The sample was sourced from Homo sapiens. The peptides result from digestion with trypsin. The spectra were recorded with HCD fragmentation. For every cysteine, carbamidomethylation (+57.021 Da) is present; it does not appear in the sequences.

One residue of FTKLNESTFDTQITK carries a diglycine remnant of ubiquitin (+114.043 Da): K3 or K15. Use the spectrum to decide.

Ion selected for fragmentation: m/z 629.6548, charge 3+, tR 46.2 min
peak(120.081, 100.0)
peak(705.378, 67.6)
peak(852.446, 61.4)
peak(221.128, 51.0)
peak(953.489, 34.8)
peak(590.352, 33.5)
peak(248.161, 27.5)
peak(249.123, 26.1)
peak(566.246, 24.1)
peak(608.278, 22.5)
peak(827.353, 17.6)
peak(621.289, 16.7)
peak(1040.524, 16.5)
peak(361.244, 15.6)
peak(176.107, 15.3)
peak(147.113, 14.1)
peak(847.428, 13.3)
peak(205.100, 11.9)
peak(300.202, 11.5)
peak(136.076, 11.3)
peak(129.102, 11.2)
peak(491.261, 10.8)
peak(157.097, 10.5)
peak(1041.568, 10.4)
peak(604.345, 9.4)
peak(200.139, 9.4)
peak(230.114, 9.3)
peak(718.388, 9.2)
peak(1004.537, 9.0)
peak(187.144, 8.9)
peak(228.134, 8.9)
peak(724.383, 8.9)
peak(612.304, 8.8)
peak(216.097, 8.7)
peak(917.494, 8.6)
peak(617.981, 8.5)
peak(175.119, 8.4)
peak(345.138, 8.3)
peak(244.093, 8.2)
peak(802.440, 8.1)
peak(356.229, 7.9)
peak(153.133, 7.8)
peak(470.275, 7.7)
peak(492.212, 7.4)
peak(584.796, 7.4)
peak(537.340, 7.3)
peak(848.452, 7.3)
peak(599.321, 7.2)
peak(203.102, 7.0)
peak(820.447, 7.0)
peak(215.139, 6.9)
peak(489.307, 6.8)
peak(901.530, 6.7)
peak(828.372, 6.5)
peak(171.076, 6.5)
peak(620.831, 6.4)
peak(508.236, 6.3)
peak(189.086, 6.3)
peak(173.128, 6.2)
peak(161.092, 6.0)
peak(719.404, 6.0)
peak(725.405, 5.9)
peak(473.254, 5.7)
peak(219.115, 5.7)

The residue carrying it is K3: FTK(+114.04)LNESTFDTQITK. The modification must be on K3, not on K15, to fit y6 at 705.378, y7 at 852.446 and y8 at 953.489.

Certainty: almost certain, 99%
What each peak is: immonium F = 120.081 | y6 = 705.378 | y7 = 852.446 | a2 = 221.128 | y8 = 953.489 | y5 = 590.352 | y2 = 248.161 | b2 = 249.123 | y9 = 1040.524 | y3 = 361.244 | y1 = 147.113 | b6 = 847.428 | y1-18 = 129.102 | b3 = 491.261 | b4 = 604.345 | int LN-28 = 200.139 | int TQ = 230.114 | b5 = 718.388 | int IT-28 = 187.144 | int LN = 228.134 | int NE-28 = 216.097 | int DTQ = 345.138 | int NE = 244.093 | int K(+114.04)L = 356.229 | int K(+114.04)LN = 470.275 | int FDTQ = 492.212 | int K(+114.04)LNE = 599.321 | int IT = 215.139 | y4 = 489.307 | int ST-18 = 171.076 | int ST = 189.086 | int ST-28 = 161.092 | b3-18 = 473.254